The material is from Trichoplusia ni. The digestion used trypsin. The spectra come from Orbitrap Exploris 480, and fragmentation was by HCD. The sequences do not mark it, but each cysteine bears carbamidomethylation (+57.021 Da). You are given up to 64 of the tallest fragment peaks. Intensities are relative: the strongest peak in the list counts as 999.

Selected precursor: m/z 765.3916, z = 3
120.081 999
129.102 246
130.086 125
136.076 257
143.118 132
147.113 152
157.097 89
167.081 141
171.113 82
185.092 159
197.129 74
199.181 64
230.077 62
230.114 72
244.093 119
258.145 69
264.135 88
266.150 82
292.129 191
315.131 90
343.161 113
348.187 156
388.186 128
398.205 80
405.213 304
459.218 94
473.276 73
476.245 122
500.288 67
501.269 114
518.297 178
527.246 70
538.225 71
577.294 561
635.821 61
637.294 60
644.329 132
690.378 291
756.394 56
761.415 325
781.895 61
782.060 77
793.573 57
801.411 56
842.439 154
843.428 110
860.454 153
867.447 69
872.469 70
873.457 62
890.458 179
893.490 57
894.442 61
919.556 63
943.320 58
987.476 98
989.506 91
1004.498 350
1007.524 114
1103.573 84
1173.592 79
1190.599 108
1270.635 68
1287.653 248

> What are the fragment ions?
m/z 120.081: F immonium
m/z 129.102: y1-H2O
m/z 130.086: y1-NH3
m/z 136.076: Y immonium
m/z 147.113: y1
m/z 157.097: int. PS-CO
m/z 167.081: int. PS-H2O
m/z 185.092: int. PS
m/z 230.077: int. ND
m/z 230.114: y4-NH3 2+
m/z 244.093: int. NE
m/z 264.135: a2
m/z 292.129: b2
m/z 315.131: int. NEA
m/z 343.161: int. LND
m/z 348.187: y3
m/z 388.186: b3-NH3
m/z 398.205: int. PSVN
m/z 405.213: b3
m/z 459.218: y4-NH3
m/z 476.245: y4
m/z 500.288: b4-H2O
m/z 501.269: b4-NH3
m/z 518.297: b4
m/z 527.246: int. PSVNE
m/z 577.294: y5
m/z 635.821: y12-NH3 2+
m/z 644.329: y12 2+
m/z 690.378: y6
m/z 761.415: y7
m/z 842.439: b7-H2O
m/z 843.428: b7-NH3
m/z 860.454: b7
m/z 890.458: y8
m/z 987.476: y9-NH3
m/z 989.506: b8-H2O
m/z 1004.498: y9
m/z 1007.524: b8
m/z 1103.573: y10
m/z 1173.592: b10-H2O
m/z 1190.599: y11
m/z 1270.635: y12-NH3
m/z 1287.653: y12

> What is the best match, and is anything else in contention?
QYLILNDFPSVNEAITQNSK
Confidence: almost certain
Not ruled out: -

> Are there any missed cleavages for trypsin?
Zero missed sites.

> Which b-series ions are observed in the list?
b2, b3, b4, b7 and b8.

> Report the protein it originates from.
Mediator of RNA polymerase II transcription subunit 22 (LOC113492514, A0A7E5VC29), residues 82 to 101.

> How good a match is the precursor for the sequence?
Calculated m/z: 765.3936; error: -2.6 ppm.